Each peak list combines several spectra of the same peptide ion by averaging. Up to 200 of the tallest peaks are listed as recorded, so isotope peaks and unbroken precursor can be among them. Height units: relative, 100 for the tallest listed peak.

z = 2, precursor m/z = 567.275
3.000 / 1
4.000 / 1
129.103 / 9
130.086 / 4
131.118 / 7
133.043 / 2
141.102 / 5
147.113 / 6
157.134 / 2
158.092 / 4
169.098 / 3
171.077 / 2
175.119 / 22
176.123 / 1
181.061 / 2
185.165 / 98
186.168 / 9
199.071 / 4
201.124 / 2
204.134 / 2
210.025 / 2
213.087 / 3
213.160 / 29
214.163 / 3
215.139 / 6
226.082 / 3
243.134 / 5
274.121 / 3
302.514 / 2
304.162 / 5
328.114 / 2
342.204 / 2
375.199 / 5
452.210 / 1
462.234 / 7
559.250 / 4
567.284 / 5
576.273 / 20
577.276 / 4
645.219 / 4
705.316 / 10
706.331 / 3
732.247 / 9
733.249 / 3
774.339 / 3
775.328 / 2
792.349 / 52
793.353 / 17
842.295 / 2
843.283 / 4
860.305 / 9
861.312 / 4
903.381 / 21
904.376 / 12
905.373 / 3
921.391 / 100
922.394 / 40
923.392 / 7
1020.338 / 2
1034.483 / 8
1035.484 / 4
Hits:
1) VIESENSAER, 99%
Modified residues: none
Chemical formula: C45H76N14O20
Calculated mass: 1132.5360 Da
Bond coverage: 9 of 9
Organism: Escherichia coli
Stretches of unproven order: none
Peaks accounted for:
175.119 → y1+
304.162 → y2+
375.199 → y3+
462.234 → y4+
576.273 → y5+
705.316 → y6+
792.349 → y7+
921.391 → y8+
1034.483 → y9+
213.160 → b2+
342.204 → b3+
158.092 → y1-NH3+
559.250 → y5-NH3+
774.339 → y7-H2O+
775.328 → y7-NH3+
903.381 → y8-H2O+
185.165 → a2+
567.284 → precursor++
215.139 → int(IE-CO)
243.134 → int(IE)
176.123 → y1+ iso1
186.168 → a2+ iso1
214.163 → b2+ iso1
577.276 → y5+ iso1
706.331 → y6+ iso1
793.353 → y7+ iso1
904.376 → y8-H2O+ iso1
905.373 → y8-H2O+ iso2
922.394 → y8+ iso1
923.392 → y8+ iso2
1035.484 → y9+ iso1

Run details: Derived from Escherichia coli. Method used for fragmentation: HCD.